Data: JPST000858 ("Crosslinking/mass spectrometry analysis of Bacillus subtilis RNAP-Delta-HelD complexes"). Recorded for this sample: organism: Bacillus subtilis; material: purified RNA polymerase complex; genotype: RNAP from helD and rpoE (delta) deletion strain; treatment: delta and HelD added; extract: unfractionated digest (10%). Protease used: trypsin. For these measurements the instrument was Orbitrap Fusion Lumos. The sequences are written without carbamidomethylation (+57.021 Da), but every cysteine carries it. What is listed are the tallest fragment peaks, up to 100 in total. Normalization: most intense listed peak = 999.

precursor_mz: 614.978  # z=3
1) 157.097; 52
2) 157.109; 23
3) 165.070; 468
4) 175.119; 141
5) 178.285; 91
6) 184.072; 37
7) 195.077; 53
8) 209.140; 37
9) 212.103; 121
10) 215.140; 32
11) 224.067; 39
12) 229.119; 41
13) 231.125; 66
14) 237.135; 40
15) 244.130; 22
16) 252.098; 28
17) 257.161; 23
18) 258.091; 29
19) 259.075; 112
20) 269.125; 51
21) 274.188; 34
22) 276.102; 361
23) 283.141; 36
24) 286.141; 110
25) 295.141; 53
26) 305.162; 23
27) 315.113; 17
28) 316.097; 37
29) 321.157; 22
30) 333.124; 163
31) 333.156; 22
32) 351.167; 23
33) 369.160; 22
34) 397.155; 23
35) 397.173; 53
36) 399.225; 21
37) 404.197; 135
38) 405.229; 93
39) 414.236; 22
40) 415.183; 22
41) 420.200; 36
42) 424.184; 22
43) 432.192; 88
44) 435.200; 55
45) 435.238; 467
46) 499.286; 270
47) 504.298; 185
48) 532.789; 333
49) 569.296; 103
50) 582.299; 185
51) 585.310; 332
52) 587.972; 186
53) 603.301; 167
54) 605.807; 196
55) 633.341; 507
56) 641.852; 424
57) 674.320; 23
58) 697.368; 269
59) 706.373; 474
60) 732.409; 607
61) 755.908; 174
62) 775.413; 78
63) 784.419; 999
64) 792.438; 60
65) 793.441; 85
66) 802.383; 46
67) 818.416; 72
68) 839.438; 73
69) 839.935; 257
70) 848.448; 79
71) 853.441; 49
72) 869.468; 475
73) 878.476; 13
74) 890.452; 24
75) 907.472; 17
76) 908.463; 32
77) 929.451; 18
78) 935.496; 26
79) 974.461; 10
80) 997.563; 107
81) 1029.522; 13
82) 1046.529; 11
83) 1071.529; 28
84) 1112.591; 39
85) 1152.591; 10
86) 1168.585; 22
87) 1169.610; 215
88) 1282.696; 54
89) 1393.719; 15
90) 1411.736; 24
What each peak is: 157.10 (int. GV) | 157.11 (y1-H2O) | 175.12 (y1) | 209.14 (int. HV-CO) | 212.10 (b2-CH4SO) | 229.12 (int. VE) | 237.14 (int. HV) | 244.13 (int. DK) | 257.16 (y2-NH3) | 258.09 (b2-H2O) | 259.08 (b2-NH3) | 269.13 (b3-CH4SO) | 274.19 (y2) | 276.10 (b2) | 286.14 (int. GVE) | 315.11 (b3-H2O) | 316.10 (b3-NH3) | 333.12 (b3) | 399.23 (int. GVEI) | 404.20 (a4) | 405.23 (y3) | 414.24 (int. IGDK) | 415.18 (int. EIGD) | 432.19 (b4) | 435.24 (y7²⁺) | 499.29 (y8²⁺) | 504.30 (y4) | 585.31 (y10²⁺) | 633.34 (y5) | 641.85 (y11²⁺) | 674.32 (b6) | 697.37 (y12-H2O²⁺) | 706.37 (y12²⁺) | 732.41 (y6) | 755.91 (y13²⁺) | 775.41 (y14-H2O²⁺) | 784.42 (y14²⁺) | 839.44 (y15-H2O²⁺) | 839.94 (y15-NH3²⁺) | 848.45 (y15²⁺) | 869.47 (y7) | 974.46 (b9) | 997.56 (y8) | 1112.59 (y9) | 1152.59 (y10-NH3) | 1169.61 (y10) | 1282.70 (y11) | 1393.72 (y12-H2O) | 1411.74 (y12)
Candidate peptides: {"M(ox)QGVEIGDKHVEVMVR": 0.99}
Modifications: oxidation on M1
Elemental formula: C77H131N23O25S2
Calculated mass: 1841.9128 Da
Matched intensity: 73%
Order not shown by the fragments: none